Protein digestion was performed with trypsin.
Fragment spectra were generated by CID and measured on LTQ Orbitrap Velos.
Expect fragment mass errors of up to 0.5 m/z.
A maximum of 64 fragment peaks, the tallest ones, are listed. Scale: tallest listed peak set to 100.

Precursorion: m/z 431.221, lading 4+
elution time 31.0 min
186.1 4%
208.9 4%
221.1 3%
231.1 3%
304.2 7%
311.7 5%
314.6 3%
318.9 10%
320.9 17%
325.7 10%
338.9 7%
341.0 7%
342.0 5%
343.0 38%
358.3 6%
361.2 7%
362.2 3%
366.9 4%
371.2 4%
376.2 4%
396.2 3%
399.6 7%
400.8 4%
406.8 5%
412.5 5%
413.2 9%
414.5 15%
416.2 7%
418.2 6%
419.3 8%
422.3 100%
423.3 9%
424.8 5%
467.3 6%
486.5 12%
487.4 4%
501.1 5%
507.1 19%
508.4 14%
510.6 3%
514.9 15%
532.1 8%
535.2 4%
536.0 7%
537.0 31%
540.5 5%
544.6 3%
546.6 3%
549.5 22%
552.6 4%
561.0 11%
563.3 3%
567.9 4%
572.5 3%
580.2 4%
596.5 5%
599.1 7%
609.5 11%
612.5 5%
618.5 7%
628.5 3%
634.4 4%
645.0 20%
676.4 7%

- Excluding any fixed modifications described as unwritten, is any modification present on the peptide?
  No, there is none to report.

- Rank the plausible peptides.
  GKTEAYTQVHVFGER, probability 98%

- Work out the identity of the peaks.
  y3 at 361.2; y7^2 at 422.3; y8^2 at 486.5; y9^2 at 537.0; b2 at 186.1; b4 at 416.2; b6^2 at 325.7; y10-H2O^2 at 609.5; y11-H2O^2 at 645.0; b10-H2O^2 at 549.5

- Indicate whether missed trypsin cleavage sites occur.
  1, on the C-terminal side of K2.